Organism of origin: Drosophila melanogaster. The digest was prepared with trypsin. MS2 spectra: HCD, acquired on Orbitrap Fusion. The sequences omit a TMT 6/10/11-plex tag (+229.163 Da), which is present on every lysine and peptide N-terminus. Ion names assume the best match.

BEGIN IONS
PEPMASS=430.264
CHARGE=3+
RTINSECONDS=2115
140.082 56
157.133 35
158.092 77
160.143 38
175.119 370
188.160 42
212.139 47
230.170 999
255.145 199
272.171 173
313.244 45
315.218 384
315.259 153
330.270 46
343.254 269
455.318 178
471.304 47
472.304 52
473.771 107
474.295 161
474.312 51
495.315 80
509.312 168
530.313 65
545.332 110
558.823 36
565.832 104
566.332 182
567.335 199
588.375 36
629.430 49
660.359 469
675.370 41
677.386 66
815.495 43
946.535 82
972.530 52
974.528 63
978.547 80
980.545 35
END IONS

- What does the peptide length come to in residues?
  7 residues long.

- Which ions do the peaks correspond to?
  [(230.170, "whole tag"), (660.359, "b4"), (315.218, "y3^2"), (175.119, "y1"), (343.254, "b1"), (255.145, "y2-NH3"), (455.318, "KP internal"), (272.171, "y2"), (509.312, "b5^2"), (474.295, "b2"), (315.259, "a1"), (545.332, "b3"), (473.771, "y6^2"), (946.535, "y6"), (158.092, "y1-NH3"), (629.430, "y3"), (815.495, "y5"), (675.370, "MADK internal")]

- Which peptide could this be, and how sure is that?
    IMADKPR (prob. 0.99)